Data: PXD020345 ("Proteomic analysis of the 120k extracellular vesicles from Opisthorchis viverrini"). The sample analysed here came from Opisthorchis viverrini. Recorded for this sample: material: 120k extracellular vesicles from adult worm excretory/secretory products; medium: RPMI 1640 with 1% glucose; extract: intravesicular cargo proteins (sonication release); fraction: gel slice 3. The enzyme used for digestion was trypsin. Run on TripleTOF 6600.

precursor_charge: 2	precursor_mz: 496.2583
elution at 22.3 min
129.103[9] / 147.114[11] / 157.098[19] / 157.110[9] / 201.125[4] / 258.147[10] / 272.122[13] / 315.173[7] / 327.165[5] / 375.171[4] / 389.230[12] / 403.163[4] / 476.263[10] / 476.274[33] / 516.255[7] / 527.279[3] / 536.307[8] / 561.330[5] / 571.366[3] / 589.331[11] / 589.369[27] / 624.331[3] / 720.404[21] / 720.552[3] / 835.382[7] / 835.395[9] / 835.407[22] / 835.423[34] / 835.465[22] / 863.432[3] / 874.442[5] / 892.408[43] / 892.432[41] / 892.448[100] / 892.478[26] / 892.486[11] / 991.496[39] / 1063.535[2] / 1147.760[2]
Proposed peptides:
  VGDMISLEK (confidence 99%)
Elemental formula: C42H74N10O15S
Precursor error: -3.6 ppm
Explained intensity: 52%
Cleavages seen: 7 of 8
Precursor neutral mass: 990.502 Da
Residues the ladder does not order: L7-E8
What each peak is: a2+ (129.103), y1+ (147.114), b2+ (157.098), IS internal (201.125), y2-H2O+ (258.147), b3+ (272.122), a4+ (375.171), y3+ (389.230), b4+ (403.163), y4+ (476.274), b5+ (516.255), y5-H2O+ (571.366), y5+ (589.369), y6+ (720.404), y7+ (835.423), y8-H2O+ (874.442), y8+ (892.448)